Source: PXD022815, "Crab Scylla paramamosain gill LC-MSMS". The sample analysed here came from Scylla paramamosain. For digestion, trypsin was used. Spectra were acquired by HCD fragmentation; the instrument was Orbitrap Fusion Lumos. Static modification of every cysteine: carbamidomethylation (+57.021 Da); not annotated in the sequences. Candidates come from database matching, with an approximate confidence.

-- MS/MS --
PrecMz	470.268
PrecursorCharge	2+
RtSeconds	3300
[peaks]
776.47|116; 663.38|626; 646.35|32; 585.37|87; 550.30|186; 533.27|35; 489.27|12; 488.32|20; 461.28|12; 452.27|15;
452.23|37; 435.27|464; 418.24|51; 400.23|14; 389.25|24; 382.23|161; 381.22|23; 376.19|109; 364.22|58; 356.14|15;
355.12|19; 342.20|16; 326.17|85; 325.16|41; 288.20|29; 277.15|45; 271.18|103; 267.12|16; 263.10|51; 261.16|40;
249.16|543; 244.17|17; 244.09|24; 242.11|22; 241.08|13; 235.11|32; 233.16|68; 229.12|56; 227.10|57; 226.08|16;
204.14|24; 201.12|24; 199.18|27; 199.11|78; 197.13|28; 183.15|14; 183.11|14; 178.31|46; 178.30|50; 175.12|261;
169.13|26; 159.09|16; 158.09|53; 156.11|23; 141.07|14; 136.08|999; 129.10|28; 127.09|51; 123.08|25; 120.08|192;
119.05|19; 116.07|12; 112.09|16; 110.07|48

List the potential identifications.
YILDFLR
Confidence: high
Could also be: -

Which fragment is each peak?
y1	175.12
y2	288.20
y3	435.27
y4	550.30
y5	663.38
y6	776.47
b2	277.15
y1-NH3	158.09
y2-NH3	271.18
y3-NH3	418.24
y4-NH3	533.27
y5-NH3	646.35
a2	249.16
LD-CO internal	201.12
LD internal	229.12
FL-CO internal	233.16
DF-CO internal	235.11
FL internal	261.16
DF internal	263.10
ILD internal	342.20
LDF internal	376.19
ILDF internal	489.27
imm R-NH3	112.09
imm F	120.08
imm Y	136.08

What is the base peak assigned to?
m/z 136.08 is identified as imm Y, representing the immonium ion of tyrosine.

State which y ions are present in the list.
y1, y2, y3, y4, y5 and y6.

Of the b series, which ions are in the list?
b2.

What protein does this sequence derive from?
Uncharacterized protein (O3P69_000916, A0AAW0UXI1), residues 172 to 178.